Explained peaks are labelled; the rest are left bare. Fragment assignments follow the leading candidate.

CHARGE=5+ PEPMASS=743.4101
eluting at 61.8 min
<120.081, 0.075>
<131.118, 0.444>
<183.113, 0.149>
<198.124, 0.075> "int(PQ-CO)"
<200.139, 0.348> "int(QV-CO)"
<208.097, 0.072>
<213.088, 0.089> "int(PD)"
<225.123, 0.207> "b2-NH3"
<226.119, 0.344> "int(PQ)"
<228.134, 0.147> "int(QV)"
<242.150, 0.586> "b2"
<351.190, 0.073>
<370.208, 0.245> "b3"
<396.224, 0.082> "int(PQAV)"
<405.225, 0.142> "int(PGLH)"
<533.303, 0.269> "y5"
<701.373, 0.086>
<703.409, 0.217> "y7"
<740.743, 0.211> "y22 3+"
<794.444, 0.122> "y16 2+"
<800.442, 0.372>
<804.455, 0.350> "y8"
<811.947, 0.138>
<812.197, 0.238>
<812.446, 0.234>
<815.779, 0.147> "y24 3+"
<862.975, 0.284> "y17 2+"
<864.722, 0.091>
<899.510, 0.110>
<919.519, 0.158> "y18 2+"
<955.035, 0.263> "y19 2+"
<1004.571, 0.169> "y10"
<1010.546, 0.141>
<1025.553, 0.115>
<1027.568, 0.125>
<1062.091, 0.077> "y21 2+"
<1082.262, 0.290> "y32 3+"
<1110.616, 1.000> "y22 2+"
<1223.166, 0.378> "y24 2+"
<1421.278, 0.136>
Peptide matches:
1. LQQVPGLHPQAVPQPDVALHARPATSTVTGLGLSTR (prob. 90%)
Chemical formula: C163H270N50O49; Calculated mass: 3712.0173 Da; Intensity explained: 70%; Measured neutral mass: 3712.014 Da; Stretches of unproven order: L1-Q2, P5-V12, P13-Q14, D16-V17, A21-S26, T27-V28, G30-L31, G32-R36

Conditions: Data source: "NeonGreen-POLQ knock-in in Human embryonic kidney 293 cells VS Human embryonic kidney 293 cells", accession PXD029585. The sample comes from Homo sapiens. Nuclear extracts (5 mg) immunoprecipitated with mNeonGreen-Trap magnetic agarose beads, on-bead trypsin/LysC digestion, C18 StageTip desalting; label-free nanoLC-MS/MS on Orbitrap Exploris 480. The sample: strain: HEK-293T; material: nuclear extract; extract: mNeonGreen-Trap immunoprecipitation. Cleaved with trypsin. For these measurements the instrument was Orbitrap Exploris 480 and fragmentation was done by HCD.